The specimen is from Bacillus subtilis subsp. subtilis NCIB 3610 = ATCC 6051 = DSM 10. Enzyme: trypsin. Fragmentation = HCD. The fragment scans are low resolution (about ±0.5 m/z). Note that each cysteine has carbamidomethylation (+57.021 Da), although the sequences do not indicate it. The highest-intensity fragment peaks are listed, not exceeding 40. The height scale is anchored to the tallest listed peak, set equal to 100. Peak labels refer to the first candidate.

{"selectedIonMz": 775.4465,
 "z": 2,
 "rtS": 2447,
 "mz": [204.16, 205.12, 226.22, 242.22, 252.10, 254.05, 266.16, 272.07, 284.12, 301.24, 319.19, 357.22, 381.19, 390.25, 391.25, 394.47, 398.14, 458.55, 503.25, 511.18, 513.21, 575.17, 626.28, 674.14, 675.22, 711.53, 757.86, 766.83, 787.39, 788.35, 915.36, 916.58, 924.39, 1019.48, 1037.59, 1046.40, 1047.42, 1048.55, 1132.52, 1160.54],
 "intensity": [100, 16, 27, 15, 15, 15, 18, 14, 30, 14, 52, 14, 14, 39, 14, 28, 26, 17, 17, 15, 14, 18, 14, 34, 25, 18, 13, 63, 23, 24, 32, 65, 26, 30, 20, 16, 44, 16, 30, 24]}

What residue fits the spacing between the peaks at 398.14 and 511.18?
The residue mass of leucine or isoleucine (L/I) is 113.08, which matches the gap of 113.04.

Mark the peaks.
{"y(2)": 284.12, "y(3)": 398.14, "y(4)": 511.18, "y(8)": 924.39, "y(9)": 1037.59, "y(13)^2+": 711.53, "b(2)": 226.22, "b(5)": 513.21, "b(6)": 626.28, "y(2)-H2O": 266.16, "y(3)-NH3": 381.19, "parent-H2O^2+": 766.83}

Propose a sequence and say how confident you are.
{"KPSSILGGWIINHK": "99%"}

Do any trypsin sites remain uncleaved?
Missed sites: 0.

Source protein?
Spore coat protein E (cotE, P14016), residues 31 to 44.

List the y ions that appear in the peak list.
y2, y3, y4, y8, y9 and y13.